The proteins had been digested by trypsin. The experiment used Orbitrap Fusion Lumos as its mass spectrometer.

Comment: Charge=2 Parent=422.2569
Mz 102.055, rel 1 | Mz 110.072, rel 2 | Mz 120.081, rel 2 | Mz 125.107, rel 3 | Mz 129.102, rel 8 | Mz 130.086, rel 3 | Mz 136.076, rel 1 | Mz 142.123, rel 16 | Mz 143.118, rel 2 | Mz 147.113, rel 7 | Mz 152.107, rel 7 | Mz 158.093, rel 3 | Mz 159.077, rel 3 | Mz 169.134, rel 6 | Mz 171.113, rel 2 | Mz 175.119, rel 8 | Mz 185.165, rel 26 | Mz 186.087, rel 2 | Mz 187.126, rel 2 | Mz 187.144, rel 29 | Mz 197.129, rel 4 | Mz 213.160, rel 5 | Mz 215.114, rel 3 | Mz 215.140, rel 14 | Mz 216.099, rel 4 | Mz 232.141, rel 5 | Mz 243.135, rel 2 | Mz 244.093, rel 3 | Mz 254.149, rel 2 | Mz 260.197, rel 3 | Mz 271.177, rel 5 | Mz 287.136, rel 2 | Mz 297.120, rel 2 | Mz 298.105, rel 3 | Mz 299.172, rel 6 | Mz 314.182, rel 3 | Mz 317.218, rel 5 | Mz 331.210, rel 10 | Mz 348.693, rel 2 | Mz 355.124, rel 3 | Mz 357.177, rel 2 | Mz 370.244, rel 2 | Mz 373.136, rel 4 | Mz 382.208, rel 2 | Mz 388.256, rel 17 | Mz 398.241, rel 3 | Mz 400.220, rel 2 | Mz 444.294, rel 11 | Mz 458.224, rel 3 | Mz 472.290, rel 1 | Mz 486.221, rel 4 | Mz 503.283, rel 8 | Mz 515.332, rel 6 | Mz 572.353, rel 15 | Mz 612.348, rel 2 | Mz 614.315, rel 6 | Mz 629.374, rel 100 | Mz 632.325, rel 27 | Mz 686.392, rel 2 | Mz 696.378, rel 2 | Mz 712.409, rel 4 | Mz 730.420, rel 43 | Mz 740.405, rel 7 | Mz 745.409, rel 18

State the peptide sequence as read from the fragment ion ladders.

The precursor appears at m/z 422.2569 with charge 2+; its neutral mass is 842.499 Da.

y ladder, starting at 19.018 for water plus a proton, read from the C-terminus:
y1 175.119: +156.101 = R
y2 232.141: +57.022 = G
y3 331.210: +99.069 = V
y4 444.294: +113.084 = L/I
y5 515.332: +71.038 = A
y6 572.353: +57.021 = G
y7 629.374: +57.021 = G
y8 730.420: +101.046 = T
Taking the last y ion from MH+ leaves 113.09 = L/I

b fragments, read from the N-terminus, starting with one proton (1.007):
b2 215.140: +214.133 = a gap consistent with L/I + T
b 400.220: +185.080 = a gap consistent with A + N, or G + Q

The matching sequence is LTGGALVGR, which has a calculated mass of 842.497 Da. The steps do not tell L from I, so the letters chosen there are not shown by the ladders.

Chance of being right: 99%
Matched peaks:
158.093: y1-17
159.077: TG internal
175.119: y1
185.165: LV-28 internal
186.087: GGA internal
187.144: a2
197.129: b2-18
213.160: LV internal
215.114: y2-17
215.140: b2
216.099: TGG internal
232.141: y2
254.149: b3-18
287.136: TGGA internal
299.172: GGAL internal
314.182: y3-17
331.210: y3
382.208: b5-18
400.220: b5
444.294: y4
515.332: y5
572.353: y6
612.348: y7-17
629.374: y7
712.409: y8-18
730.420: y8